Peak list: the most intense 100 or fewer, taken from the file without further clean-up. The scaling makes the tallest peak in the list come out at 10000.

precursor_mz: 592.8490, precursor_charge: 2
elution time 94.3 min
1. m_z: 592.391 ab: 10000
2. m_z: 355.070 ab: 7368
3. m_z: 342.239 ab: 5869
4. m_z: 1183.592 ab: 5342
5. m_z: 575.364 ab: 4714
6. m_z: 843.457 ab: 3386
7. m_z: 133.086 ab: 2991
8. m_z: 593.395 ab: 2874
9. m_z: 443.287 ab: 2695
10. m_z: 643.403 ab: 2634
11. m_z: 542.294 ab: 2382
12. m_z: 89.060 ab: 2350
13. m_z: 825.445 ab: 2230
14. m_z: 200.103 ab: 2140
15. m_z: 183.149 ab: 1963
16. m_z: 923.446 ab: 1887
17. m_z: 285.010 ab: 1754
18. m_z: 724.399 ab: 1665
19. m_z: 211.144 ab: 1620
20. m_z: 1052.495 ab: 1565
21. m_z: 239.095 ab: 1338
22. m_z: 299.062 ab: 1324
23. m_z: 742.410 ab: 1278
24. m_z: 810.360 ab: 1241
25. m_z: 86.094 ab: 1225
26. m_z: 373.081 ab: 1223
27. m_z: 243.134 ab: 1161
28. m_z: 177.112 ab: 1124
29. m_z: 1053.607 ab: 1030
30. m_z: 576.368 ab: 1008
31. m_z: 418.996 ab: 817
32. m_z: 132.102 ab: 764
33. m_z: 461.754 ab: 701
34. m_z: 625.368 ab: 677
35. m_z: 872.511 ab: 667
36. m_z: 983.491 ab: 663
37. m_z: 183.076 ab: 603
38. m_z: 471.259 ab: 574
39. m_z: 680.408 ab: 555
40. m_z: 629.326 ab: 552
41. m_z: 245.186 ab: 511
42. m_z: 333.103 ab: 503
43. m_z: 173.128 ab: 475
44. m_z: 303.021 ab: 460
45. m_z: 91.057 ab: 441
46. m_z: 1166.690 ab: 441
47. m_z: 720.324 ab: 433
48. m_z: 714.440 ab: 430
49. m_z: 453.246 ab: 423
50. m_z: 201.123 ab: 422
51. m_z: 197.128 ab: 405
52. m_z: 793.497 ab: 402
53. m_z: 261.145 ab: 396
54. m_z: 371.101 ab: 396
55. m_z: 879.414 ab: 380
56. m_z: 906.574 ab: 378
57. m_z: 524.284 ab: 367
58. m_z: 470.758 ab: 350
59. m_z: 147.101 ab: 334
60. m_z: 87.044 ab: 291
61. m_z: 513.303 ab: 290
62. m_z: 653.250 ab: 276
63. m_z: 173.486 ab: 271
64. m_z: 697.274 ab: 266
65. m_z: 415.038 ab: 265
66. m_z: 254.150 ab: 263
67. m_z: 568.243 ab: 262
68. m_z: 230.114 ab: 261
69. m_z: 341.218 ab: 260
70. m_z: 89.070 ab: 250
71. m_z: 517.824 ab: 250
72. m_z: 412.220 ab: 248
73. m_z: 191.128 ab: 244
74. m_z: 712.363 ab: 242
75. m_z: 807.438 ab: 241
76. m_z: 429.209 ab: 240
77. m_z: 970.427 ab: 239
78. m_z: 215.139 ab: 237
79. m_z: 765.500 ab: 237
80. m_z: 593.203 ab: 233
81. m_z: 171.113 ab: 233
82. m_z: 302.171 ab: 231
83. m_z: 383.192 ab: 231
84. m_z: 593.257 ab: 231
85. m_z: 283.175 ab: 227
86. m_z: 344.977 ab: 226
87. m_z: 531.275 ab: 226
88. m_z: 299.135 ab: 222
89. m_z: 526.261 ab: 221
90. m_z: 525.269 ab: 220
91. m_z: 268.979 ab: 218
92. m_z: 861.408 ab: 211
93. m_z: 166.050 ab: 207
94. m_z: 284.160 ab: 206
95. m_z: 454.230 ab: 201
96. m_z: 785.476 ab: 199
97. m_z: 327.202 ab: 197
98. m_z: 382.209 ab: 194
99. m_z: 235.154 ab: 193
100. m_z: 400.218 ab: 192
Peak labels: 132.102 -> y1+ | 183.076 -> b2-NH3+ | 200.103 -> b2+ | 230.114 -> int. SAA | 245.186 -> y2+ | 284.160 -> int. SIT-H2O | 302.171 -> int. SIT | 342.239 -> y3+ | 382.209 -> b4-H2O+ | 383.192 -> b4-NH3+ | 400.218 -> b4+ | 443.287 -> y4+ | 453.246 -> b5-H2O+ | 454.230 -> b5-NH3+ | 471.259 -> b5+ | 524.284 -> b6-H2O+ | 525.269 -> b6-NH3+ | 542.294 -> b6+ | 629.326 -> b7+ | 643.403 -> y6+ | 714.440 -> y7+ | 724.399 -> b8-H2O+ | 742.410 -> b8+ | 785.476 -> y8+ | 825.445 -> b9-H2O+ | 843.457 -> b9+ | 872.511 -> y9+
ID: AQISAASITPLL [99%]
Elemental formula: C53H93N13O17 | Share of listed intensity explained: 30% | Protein match: Cell division cycle and apoptosis regulator protein 1 (CCAR1, Q8IX12) | Protein's organism: Homo sapiens | Residues the ladder does not order: A1-Q2

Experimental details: The sample material stems from Homo sapiens. Sample details: run type: fraction series; strain: SK-N-MC expressing HLA-A*02:01; material: cells; health: Ewing sarcoma; treatment: untreated; extract: HLA class I peptides (bb7.2 immunoprecipitation); fraction: 10. Protease digestion: not performed. The peptides were measured on Orbitrap Fusion.